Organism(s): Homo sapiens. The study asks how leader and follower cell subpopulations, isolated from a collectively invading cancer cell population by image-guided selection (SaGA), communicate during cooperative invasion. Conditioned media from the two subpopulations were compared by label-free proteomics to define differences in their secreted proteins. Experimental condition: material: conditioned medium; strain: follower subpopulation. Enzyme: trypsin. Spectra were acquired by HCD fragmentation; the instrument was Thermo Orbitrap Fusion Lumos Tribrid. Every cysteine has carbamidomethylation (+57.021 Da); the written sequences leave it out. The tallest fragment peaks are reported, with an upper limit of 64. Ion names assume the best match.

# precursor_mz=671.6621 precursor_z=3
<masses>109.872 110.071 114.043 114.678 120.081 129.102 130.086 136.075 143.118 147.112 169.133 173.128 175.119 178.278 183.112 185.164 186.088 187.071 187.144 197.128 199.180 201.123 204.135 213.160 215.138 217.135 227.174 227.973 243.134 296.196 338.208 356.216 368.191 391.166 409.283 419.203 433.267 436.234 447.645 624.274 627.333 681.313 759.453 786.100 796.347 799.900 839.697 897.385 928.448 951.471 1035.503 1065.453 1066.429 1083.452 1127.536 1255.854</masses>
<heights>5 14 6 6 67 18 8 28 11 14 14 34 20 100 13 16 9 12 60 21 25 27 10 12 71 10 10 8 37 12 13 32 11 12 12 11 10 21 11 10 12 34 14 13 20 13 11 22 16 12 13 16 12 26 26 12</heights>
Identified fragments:
mz,ion
175.12,y1 +R
436.23,y3 +FN
681.31,y5 +NM
796.35,y6 +D
897.39,y7 +T
1083.45,y9 +GE
227.17,b2 +IL
419.20,y3-NH3
1065.45,y9-H2O
1066.43,y9-NH3
199.18,a2
120.08,immonium F
ID: ILFNEVTIGETDNMFNR
Estimated probability: 0.90
Formula: C88H137N23O29S | Calculated monoisotopic mass: 2011.9673 Da | Precursor mass error: -1.4 ppm | Backbone bonds with an ion: 7 of 16 | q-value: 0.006 | Taxon: Homo sapiens | Observed mass: 2011.964 Da | Residues whose order the peaks leave open: F3-I8, G9-E10, N13-M14, F15-N16